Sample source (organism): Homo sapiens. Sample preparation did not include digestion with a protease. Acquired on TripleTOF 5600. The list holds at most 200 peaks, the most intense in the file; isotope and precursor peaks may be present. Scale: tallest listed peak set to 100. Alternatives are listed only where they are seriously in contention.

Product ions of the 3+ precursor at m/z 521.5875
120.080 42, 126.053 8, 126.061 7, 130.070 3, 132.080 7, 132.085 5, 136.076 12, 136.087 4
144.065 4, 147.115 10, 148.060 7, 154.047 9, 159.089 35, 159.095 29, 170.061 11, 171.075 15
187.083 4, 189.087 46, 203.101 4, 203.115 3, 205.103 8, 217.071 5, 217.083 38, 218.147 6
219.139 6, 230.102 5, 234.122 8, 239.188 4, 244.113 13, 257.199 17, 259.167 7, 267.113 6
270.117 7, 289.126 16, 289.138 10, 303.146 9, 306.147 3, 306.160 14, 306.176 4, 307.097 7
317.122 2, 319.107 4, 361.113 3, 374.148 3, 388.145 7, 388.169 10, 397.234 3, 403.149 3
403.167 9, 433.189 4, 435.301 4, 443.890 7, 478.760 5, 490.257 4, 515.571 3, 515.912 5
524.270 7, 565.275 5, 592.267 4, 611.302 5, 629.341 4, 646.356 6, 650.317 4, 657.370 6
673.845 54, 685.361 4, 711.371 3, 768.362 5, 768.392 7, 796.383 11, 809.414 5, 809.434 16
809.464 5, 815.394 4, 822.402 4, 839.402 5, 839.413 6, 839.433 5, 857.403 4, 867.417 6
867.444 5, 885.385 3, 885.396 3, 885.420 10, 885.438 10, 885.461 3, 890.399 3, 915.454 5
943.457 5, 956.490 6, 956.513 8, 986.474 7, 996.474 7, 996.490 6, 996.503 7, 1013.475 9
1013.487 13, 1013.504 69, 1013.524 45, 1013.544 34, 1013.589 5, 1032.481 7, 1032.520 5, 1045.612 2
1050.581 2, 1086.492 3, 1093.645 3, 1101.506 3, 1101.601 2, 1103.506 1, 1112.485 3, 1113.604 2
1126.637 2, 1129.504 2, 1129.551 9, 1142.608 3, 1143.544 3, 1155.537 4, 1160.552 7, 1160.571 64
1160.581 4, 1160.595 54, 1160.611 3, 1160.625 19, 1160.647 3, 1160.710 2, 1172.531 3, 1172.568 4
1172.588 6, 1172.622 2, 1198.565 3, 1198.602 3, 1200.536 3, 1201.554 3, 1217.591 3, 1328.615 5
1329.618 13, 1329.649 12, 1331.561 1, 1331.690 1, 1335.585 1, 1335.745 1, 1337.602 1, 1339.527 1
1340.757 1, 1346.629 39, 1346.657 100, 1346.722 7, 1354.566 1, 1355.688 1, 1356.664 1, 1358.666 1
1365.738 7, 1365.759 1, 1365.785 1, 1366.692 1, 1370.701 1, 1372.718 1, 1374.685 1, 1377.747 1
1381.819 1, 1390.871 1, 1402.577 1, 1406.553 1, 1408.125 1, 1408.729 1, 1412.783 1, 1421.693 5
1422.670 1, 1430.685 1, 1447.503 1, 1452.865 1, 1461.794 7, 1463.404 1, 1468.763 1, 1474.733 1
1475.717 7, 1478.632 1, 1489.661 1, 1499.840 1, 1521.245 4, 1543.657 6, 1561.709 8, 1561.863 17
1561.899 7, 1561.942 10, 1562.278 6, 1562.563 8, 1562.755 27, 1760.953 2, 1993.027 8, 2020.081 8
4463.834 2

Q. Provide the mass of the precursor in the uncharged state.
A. 1561.741 Da, obtained as 3 × (m/z − 1.00728).

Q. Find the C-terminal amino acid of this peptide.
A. The residue is lysine (K).

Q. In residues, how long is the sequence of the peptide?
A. The peptide has 13 residues.

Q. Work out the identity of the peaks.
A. [(1346.657, "y11"), (673.845, "y11^2+"), (1160.595, "y10"), (189.087, "a2"), (1013.524, "y9"), (120.080, "immonium F"), (217.083, "b2"), (159.089, "immonium W"), (1562.755, "parent"), (809.434, "y7"), (1329.649, "y11-17"), (136.076, "immonium Y"), (147.115, "y1"), (403.167, "b3"), (1160.552, "b9"), (524.270, "internal GFYR"), (1475.717, "y12"), (218.147, "y2"), (956.490, "y8"), (646.356, "y6"), (996.490, "y9-17"), (478.760, "y8^2+"), (1328.615, "b11-17"), (515.912, "parent-17^3+"), (490.257, "y5"), (629.341, "y6-17"), (1200.536, "b10-17"), (1143.544, "y10-17"), (1217.591, "b10"), (515.571, "parent-18^3+"), (1142.608, "y10-18"), (1201.554, "b10-17 isotope")]

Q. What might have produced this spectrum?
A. SEWFGFYRSGQAK (0.99)

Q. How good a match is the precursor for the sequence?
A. The theoretical value, m/z 521.5844, yields a relative error of +5.9 ppm.

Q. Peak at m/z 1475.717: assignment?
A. That peak, m/z 1475.717, is y12: the last 12 residues (EWFGFYRSGQAK), charge 1+.

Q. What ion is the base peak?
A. m/z 1346.657 represents y11, namely the last 11 residues (WFGFYRSGQAK), charge 1+.